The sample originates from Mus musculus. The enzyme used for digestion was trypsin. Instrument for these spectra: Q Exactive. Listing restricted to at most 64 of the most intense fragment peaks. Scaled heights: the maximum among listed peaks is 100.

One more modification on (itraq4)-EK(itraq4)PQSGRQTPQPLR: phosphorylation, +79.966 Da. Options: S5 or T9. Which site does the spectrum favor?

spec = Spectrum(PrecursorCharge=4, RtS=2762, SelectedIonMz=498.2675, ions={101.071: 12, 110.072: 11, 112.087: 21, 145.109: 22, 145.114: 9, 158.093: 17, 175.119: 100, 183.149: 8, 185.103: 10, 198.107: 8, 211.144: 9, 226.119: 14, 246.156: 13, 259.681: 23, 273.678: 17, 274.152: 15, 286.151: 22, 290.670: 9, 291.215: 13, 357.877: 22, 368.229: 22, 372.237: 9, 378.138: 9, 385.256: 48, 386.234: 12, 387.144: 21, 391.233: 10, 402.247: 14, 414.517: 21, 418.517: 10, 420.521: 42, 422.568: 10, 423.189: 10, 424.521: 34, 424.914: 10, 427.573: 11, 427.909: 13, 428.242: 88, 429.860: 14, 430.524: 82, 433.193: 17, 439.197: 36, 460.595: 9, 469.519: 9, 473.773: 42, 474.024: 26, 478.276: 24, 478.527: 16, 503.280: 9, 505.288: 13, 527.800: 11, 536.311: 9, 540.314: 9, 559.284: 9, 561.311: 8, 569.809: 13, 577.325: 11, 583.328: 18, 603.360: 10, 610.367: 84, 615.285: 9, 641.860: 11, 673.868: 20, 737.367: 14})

Assigned site T9: (itraq4)-EK(itraq4)PQSGRQT(ph)PQPLR. For b7^3 at 357.877 and b7^2 at 536.311, T9 gives a match and placement on S5 gives none.

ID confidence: probable
Not ruled out: (itraq4)-EK(itraq4)PQS(ph)GRQTPQPLR (unlikely)
Peak identities (first sequence): 175.119 [y1] | 385.256 [y3] | 610.367 [y5] | 274.152 [b1] | 273.678 [b2^2] | 386.234 [b4^2] | 536.311 [b7^2] | 357.877 [b7^3] | 158.093 [y1-NH3] | 368.229 [y3-NH3] | 561.311 [y10-H3PO4^2] | 673.868 [y12-H3PO4^2] | 527.800 [b7-NH3^2] | 641.860 [b9-H3PO4^2] | 246.156 [a1] | 473.773 [precursor-H3PO4^4] | 101.071 [Q immonium] | 112.087 [R-NH3 immonium] | 145.109 [intact tag] | 474.024 [precursor-H3PO4^4 iso1]